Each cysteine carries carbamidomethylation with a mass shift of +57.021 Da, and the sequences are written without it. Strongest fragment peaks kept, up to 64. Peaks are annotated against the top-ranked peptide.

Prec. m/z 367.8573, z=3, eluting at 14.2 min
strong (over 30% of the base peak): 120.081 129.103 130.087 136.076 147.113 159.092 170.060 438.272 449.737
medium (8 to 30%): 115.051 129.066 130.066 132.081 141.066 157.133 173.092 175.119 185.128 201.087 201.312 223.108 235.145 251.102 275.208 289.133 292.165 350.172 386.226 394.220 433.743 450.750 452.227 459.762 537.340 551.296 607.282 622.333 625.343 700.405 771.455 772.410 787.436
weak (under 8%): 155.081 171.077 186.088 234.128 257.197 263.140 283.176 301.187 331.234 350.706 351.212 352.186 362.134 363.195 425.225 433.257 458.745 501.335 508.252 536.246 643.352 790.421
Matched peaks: y1-H2O+ at 129.103 | immonium Y at 136.076 | y1+ at 147.113 | y7-H2O++ at 449.737 | y3+ at 438.272 | y1-NH3+ at 130.087 | y4+ at 537.340 | b2+ at 115.051 | y6+ at 787.436 | y2+ at 275.208 | y6++ at 394.220 | y5+ at 700.405 | int. SYV at 350.172 | b3+ at 186.088 | y7++ at 458.745 | y2-H2O+ at 257.197 | y5++ at 350.706
Candidate peptides:
1. GGAESYVYKK: almost certain, 99%
Mods: none
Formula: C50H76N12O16
Error: -0.1 ppm
Bond coverage: 8 of 9
Measured neutral mass: 1100.550 Da
Order not fixed by the main ion series: none

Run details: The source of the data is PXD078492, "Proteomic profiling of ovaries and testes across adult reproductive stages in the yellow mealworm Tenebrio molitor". The sample was obtained from Tenebrio molitor. Cleavage enzyme: trypsin. Acquisition details: instrument Q Exactive HF, fragmentation HCD.